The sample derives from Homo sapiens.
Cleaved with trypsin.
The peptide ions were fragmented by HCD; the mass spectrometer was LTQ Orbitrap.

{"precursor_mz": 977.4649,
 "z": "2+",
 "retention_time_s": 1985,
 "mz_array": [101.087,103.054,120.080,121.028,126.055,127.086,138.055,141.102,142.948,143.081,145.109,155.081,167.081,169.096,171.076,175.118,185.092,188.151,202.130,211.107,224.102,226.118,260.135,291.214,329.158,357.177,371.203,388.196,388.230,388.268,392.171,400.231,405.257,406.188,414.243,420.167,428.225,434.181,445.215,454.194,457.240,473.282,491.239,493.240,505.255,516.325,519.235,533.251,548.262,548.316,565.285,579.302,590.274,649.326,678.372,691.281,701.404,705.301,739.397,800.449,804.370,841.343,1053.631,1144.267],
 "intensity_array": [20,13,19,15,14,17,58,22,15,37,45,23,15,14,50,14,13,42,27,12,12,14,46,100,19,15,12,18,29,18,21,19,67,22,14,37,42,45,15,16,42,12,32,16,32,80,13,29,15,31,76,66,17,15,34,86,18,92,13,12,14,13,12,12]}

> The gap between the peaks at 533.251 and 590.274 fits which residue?
The two peaks differ by 57.023; this matches glycine (G), residue mass 57.021.

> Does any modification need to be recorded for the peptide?
Yes. Present: an iTRAQ 4-plex tag on the N-terminus, propionamide on C2, carbamidomethylation on C12 and an iTRAQ 4-plex tag on K14.

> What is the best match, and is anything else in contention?
  (itraq4)-DC(pam)VGDVTENQIC(cam)NK(itraq4) (strong, 90%)

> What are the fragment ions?
291.214,y1
405.257,y2
565.285,y3
678.372,y4
260.135,b1
434.181,b2
533.251,b3
590.274,b4
705.301,b5
804.370,b6
388.230,y2-NH3
548.262,y3-NH3
406.188,a2
505.255,a3
145.109,intact tag

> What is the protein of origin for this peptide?
Thrombospondin-1 (THBS1, P07996), residues 530 to 543.

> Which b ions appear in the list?
b1, b2, b3, b4, b5 and b6.

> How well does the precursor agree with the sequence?
Referenced to the computed m/z of 977.4660, the error is -1.2 ppm.